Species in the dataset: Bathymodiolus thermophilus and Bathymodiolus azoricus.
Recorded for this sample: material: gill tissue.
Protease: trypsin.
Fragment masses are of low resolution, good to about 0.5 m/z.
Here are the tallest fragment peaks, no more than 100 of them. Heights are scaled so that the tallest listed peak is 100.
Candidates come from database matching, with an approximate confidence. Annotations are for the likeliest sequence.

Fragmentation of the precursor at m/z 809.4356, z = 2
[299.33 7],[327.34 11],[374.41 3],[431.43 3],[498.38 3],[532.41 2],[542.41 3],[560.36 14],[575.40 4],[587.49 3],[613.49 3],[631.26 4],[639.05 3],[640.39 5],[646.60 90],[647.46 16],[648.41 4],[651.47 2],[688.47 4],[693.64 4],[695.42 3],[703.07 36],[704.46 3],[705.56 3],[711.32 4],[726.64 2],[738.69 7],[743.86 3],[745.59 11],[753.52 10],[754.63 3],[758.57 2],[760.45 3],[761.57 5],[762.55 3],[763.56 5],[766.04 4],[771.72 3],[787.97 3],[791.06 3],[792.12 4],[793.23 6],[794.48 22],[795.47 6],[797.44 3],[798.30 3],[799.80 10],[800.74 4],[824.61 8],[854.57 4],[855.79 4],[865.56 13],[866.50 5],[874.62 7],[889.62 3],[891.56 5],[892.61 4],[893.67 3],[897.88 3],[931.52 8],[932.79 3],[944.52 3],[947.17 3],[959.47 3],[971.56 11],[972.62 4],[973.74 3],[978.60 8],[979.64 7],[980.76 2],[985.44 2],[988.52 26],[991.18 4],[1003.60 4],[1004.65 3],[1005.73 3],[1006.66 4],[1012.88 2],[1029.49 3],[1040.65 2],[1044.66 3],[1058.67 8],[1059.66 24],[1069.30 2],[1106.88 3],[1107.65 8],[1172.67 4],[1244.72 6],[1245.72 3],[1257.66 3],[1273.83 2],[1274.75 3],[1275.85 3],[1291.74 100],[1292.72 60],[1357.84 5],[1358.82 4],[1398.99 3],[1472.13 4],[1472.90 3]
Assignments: 374.41 is y3 +INK | 560.36 is y4 +W | 647.46 is y5 +S | 794.48 is y6 +F | 865.56 is y7 +A | 978.60 is y8 +L | 1107.65 is y9 +E | 1291.74 is y11 +PS | 646.60 is y11^2 | 703.07 is y12^2 +I | 327.34 is b4 | 640.39 is b7 +PSE | 753.52 is b8 +L | 824.61 is b9 +A | 971.56 is b10 +F | 1058.67 is b11 +S | 1244.72 is b12 +W | 1357.84 is b13 +I | 542.41 is y4-H2O | 1273.83 is y11-H2O | 1274.75 is y11-NH3 | 1040.65 is b11-H2O | 299.33 is a4 | 648.41 is y5 isotope | 754.63 is b8 isotope | 795.47 is y6 isotope | 866.50 is y7 isotope | 972.62 is b10 isotope | 1245.72 is b12 isotope | 1275.85 is y11-NH3 isotope | 1292.72 is y11 isotope | 1358.82 is b13 isotope
Likeliest peptide: GGVIPSELAFSWINK - 99%
Molecular formula: C76H116N18O21
Calculated monoisotopic mass: 1616.8562 Da
Precursor mass error: +0.2 ppm
Backbone bonds with an ion: 10 of 14
Measured neutral mass: 1616.857 Da
Order taken from the database: G1-V3, P5-S6, N14-K15